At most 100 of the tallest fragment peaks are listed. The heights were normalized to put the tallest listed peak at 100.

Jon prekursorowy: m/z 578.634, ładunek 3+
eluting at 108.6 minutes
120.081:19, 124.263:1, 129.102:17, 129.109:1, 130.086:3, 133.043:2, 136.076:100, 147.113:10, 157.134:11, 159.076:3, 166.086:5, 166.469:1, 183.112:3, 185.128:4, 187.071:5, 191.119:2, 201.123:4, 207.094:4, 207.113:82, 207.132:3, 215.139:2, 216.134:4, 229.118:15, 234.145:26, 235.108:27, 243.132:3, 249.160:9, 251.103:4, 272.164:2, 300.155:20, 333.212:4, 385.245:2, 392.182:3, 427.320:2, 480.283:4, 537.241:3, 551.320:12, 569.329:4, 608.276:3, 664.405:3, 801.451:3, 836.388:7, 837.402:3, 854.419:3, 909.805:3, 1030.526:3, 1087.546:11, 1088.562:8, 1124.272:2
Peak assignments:
136.076 → Imm-Y
207.113 → a2
235.108 → b2
234.145 → y2
300.155 → internal-LDA
120.081 → Imm-F
129.102 → y1-18
229.118 → internal-LD
551.320 → y5
157.134 → internal-AL-28
1087.546 → y10
147.113 → y1
187.071 → internal-DA
216.134 → y2-18
201.123 → internal-LD-28
185.128 → internal-AL
333.212 → y3
480.283 → y4
130.086 → y1-17
801.451 → y7
1030.526 → y9
664.405 → y6
159.076 → internal-DA-28
392.182 → internal-YLD
Hits:
#1 AYLDALGNDHIAFVSK, probability 99%
Chemical formula: C79H120N20O24
Monoisotopic mass: 1732.8784 Da
Matched intensity: 83%
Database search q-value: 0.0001
Protein match: Cytotoxicity-associated immunodominant antigen (cagA, Q9ZLT1)
Position in protein: 438-453
Organism: Helicobacter pylori
Neutral mass: 1732.880 Da
Order taken from the database: A1-Y2, L3-L6, N8-D9

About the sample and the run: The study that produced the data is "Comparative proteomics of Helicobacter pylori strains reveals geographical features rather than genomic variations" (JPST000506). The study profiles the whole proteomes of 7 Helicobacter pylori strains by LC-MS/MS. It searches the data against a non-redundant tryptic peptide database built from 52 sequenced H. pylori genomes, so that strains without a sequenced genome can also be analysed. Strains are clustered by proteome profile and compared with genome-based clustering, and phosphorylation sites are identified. Sample conditions: organism: Helicobacter pylori. Proteins were digested with trypsin.